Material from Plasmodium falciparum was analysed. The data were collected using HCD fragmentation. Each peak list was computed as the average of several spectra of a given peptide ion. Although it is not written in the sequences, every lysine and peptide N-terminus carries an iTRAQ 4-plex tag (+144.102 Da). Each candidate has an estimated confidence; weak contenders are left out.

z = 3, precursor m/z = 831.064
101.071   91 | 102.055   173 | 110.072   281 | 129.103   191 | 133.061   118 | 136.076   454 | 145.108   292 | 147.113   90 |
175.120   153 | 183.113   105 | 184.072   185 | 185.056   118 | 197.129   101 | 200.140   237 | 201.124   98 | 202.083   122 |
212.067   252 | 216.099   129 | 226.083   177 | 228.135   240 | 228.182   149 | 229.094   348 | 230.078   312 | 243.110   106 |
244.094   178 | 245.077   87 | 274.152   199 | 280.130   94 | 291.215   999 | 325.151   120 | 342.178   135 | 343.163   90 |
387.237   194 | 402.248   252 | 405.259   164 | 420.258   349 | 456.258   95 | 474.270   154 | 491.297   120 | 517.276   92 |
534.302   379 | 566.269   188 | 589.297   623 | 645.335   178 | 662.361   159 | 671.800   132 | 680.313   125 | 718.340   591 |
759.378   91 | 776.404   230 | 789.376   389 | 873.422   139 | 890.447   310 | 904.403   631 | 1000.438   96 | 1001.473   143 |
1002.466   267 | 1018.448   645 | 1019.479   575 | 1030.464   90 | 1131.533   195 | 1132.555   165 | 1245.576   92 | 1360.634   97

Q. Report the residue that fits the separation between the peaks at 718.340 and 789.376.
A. For a gap of 71.036, the match is alanine (A), with residue mass 71.037.

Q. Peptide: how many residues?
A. Residues: 19.

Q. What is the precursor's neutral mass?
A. A neutral mass of 2490.170 Da follows from (m/z − 1.00728) × 3.

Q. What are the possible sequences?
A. {"ELSDEADNLNNIENNQNEK": "99%"}

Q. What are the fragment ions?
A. 101.071 Imm-Q, 102.055 Imm-E, 145.108 cleaved tag, 183.113 int(LS-H2O), 200.140 int(NL-CO), 201.124 int(LS), 202.083 int(DN-CO), 216.099 int(EN-CO), 226.083 int(EN-H2O), 228.135 int(NL), 229.094 int(NN), 230.078 int(DN), 243.110 int(NQ), 244.094 int(EN), 245.077 int(DE), 274.152 b1+, 291.215 y1+, 342.178 int(NLN), 343.163 int(DNL), 387.237 b2+, 402.248 y2-H2O+, 420.258 y2+, 456.258 b3-H2O+, 474.270 b3+, 517.276 y3-NH3+, 534.302 y3+, 589.297 b4+, 645.335 y4-NH3+, 662.361 y4+, 718.340 b5+, 759.378 y5-NH3+, 776.404 y5+, 789.376 b6+, 873.422 y6-NH3+, 890.447 y6+, 904.403 b7+, 1000.438 b8-H2O+, 1001.473 y7-H2O+, 1002.466 y7-NH3+, 1018.448 b8+, 1131.533 b9+, 1132.555 b9+ iso1, 1245.576 b10+

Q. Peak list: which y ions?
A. y1, y2, y3, y4, y5 and y6.

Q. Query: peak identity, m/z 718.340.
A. For m/z 718.340, the assignment is b5+: the first 5 residues (ELSDE), charge 1+.

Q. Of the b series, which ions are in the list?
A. b1, b2, b3, b4, b5, b6, b7, b8, b9 and b10.